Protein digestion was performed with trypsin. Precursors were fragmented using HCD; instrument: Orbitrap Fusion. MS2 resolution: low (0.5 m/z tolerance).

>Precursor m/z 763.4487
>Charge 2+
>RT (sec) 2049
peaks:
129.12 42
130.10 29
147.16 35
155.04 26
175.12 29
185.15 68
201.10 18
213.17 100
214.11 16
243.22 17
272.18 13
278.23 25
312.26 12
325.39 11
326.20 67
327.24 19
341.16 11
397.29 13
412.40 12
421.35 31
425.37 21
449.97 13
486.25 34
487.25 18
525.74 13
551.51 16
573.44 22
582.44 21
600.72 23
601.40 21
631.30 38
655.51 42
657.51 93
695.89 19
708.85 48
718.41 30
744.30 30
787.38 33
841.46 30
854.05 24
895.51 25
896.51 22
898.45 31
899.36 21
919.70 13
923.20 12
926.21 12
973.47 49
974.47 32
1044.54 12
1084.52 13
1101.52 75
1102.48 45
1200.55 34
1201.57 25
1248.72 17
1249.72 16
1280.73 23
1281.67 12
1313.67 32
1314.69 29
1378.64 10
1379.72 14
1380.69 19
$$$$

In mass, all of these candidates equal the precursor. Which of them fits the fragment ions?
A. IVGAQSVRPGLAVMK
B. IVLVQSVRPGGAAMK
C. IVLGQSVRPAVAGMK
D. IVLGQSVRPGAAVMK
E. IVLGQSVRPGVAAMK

Candidate B: IVLVQSVRPGGAAMK. Matched b and y fragment ions: 10 for A, 19 for B, 10 for C, 10 for D and 10 for E.

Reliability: confident
Annotation: 147.16 (y1); 278.23 (y2); 631.30 (y7); 787.38 (y8); 973.47 (y10); 1101.52 (y11); 551.51 (y11++); 1200.55 (y12); 600.72 (y12++); 1313.67 (y13); 657.51 (y13++); 213.17 (b2); 326.20 (b3); 425.37 (b4); 895.51 (b8); 1248.72 (b13); 1379.72 (b14); 129.12 (y1-H2O); 1084.52 (y11-NH3); 185.15 (a2); 397.29 (a4); 974.47 (y10 isotope); 1102.48 (y11 isotope); 1201.57 (y12 isotope); 1249.72 (b13 isotope); 1314.69 (y13 isotope)